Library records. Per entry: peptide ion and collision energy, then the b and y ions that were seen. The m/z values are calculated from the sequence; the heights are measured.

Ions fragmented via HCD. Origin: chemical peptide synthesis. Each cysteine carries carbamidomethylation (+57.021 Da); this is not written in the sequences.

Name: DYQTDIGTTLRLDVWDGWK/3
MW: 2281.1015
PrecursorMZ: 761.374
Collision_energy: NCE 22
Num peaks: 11
279.098 288 b2
390.214 95 y3
407.156 161 b3
508.204 50 b4
694.870 114 y11²⁺
745.394 91 y12²⁺
773.904 713 y13²⁺
830.446 319 y14²⁺
887.960 375 y15²⁺
938.484 999 y16²⁺
1002.513 555 y17²⁺

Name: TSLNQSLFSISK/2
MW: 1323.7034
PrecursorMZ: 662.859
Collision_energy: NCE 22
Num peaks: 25
147.113 84 y1
189.087 342 b2
234.145 488 y2
302.171 115 b3
347.229 125 y3
416.214 210 b4
434.261 437 y4
455.256 25 y8²⁺
512.277 149 y9²⁺
544.273 187 b5
568.819 815 y10²⁺
581.329 365 y5
612.335 157 y11²⁺
631.305 50 b6
694.413 263 y6
744.389 59 b7
781.445 769 y7
891.457 98 b8
909.504 493 y8
978.489 33 b9
1023.547 999 y9
1091.573 48 b10
1136.631 325 y10
1178.605 28 b11
1223.663 36 y11

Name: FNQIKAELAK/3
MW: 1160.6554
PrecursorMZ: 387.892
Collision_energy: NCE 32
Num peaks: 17
147.113 895 y1
218.150 724 y2
262.119 266 b2
266.160 15 y5²⁺
330.208 191 y6²⁺
331.234 416 y3
386.750 85 y7²⁺
390.177 173 b3
450.779 44 y8²⁺
460.277 290 y4
503.261 53 b4
507.801 260 y9²⁺
531.314 999 y5
659.409 773 y6
772.493 416 y7
831.436 39 b7
900.551 11 y8

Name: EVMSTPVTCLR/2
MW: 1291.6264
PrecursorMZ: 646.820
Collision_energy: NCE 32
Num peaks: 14
175.119 90 y1
229.118 309 b2
288.203 18 y2
360.159 34 b3
373.205 153 y6²⁺
423.729 37 y7²⁺
447.191 18 b4
448.234 30 y3
549.281 120 y4
648.350 49 y5
745.403 999 y6
846.450 157 y7
933.482 360 y8
1064.523 298 y9

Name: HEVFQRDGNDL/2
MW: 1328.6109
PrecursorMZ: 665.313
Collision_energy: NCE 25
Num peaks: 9
267.109 983 b2
366.177 255 b3
456.720 163 b7²⁺
542.252 162 b9²⁺
599.765 759 b10²⁺
817.380 117 y7
964.448 528 y8
1063.517 999 y9
1192.559 528 y10

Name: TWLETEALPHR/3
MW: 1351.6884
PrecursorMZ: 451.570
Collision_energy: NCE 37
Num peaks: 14
156.593 8 y2²⁺
175.119 380 y1
205.119 121 y3²⁺
261.661 9 y4²⁺
288.134 277 b2
312.178 151 y2
401.218 39 b3
409.231 999 y3
522.315 161 y4
530.261 24 b4
593.352 338 y5
722.394 149 y6
823.442 289 y7
952.485 104 y8

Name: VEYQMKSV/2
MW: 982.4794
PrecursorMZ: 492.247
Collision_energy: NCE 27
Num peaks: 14
118.086 55 y1
205.118 115 y2
229.118 717 b2
296.660 7 y5²⁺
333.213 140 y3
378.191 167 y6²⁺
392.182 41 b3
464.254 232 y4
520.240 40 b4
592.312 153 y5
651.281 36 b5
755.376 999 y6
866.408 143 b7
884.418 310 y7

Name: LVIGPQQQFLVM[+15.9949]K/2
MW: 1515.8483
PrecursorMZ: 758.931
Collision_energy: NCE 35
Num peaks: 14
147.113 759 y1
213.160 999 b2
294.148 580 y2
393.217 228 y3
506.301 179 y4
567.802 447 y9²⁺
596.313 123 y10²⁺
652.855 127 y11²⁺
653.369 279 y5
781.428 171 y6
909.486 257 y7
1037.545 154 y8
1134.598 195 y9
1191.619 127 y10

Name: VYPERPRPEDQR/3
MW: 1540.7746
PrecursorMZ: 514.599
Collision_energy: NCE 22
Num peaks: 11
175.119 4 y1
263.139 13 b2
303.178 459 y2
449.748 14 b7²⁺
489.234 11 b4
527.281 27 y8²⁺
562.796 9 b9²⁺
620.309 999 b10²⁺
640.329 60 y10²⁺
644.300 6 y5
684.339 5 b11²⁺

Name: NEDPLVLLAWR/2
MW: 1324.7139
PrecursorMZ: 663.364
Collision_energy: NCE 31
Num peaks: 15
175.119 288 y1
244.093 416 b2
359.120 184 b3
361.198 54 y2
432.235 164 y3
456.173 61 b4
484.308 98 y8²⁺
545.319 254 y4
658.404 519 y5
668.325 62 b6
757.472 306 y6
781.409 38 b7
870.556 131 y7
967.609 999 y8
1082.636 386 y9

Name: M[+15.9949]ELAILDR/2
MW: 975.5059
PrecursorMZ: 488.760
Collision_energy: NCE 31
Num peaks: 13
175.119 228 y1
258.661 6 y4²⁺
277.085 337 b2
290.146 85 y2
350.721 6 y6²⁺
390.169 336 b3
403.230 326 y3
461.206 81 b4
516.314 396 y4
574.291 14 b5
587.351 999 y5
700.435 716 y6
829.478 159 y7

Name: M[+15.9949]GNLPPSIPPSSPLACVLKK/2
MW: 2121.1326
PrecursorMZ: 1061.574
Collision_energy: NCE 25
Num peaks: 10
319.107 80 b3
432.191 204 b4
529.244 55 b5
826.413 536 b8
845.982 904 y16²⁺
1199.682 61 y11
1296.734 999 y12
1409.818 54 y13
1593.903 85 y15
1690.956 249 y16

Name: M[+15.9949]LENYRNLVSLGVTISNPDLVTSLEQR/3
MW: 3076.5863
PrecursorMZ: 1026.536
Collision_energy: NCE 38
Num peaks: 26
175.119 999 y1
261.127 282 b2
303.178 603 y2
390.169 145 b3
432.220 94 y3
469.213 227 b7²⁺
473.272 83 y8²⁺
525.755 236 b8²⁺
545.304 120 y4
618.806 170 b10²⁺
632.336 253 y5
733.384 469 y6
832.452 350 y7
937.420 236 b7
945.536 584 y8
1050.504 131 b8
1060.563 175 y9
1149.572 260 b9
1157.616 880 y10
1236.604 102 b10
1271.659 221 y11
1349.688 78 b11
1358.691 331 y12
1406.710 110 b12
1471.775 89 y13
1572.823 126 y14